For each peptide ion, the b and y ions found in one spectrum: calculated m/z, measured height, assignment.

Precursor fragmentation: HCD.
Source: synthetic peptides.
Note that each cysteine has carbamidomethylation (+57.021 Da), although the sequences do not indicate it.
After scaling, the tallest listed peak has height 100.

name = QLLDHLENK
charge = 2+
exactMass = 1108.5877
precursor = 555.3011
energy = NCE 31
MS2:
868.45 [100] = y7
261.16 [78] = y2
640.34 [62] = y5
755.37 [53] = y6
147.11 [42] = y1
503.28 [37] = y4
242.15 [29] = b2
390.20 [26] = y3
434.73 [18] = y7^2
320.67 [15] = y5^2
378.19 [15] = y6^2
981.54 [13] = y8
963.49 [12] = b8
849.45 [10] = b7
355.23 [10] = b3
491.27 [9] = y8^2
607.32 [3] = b5
$$$$

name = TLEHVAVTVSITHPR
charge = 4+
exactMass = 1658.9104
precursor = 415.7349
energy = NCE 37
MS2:
710.39 [100] = y6
510.28 [84] = y4
272.17 [62] = y2
623.36 [32] = y5
409.23 [29] = y3
175.12 [24] = y1
481.24 [20] = b4
809.46 [19] = y7
910.51 [16] = y8
651.35 [15] = b6
580.31 [12] = b5
215.14 [12] = b2
205.12 [10] = y3^2
255.64 [10] = y4^2
750.41 [4] = b7
355.70 [4] = y6^2
1080.62 [3] = y10
312.18 [3] = y5^2
$$$$

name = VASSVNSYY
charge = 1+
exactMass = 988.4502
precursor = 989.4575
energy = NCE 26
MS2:
645.32 [100] = b7
558.29 [86] = b6
444.25 [78] = b5
808.38 [75] = b8
546.22 [73] = y4
345.18 [46] = b4
345.14 [44] = y2
819.35 [22] = y7
258.14 [16] = b3
432.18 [14] = y3
732.32 [11] = y6
171.11 [10] = b2
890.39 [5] = y8
182.08 [3] = y1
$$$$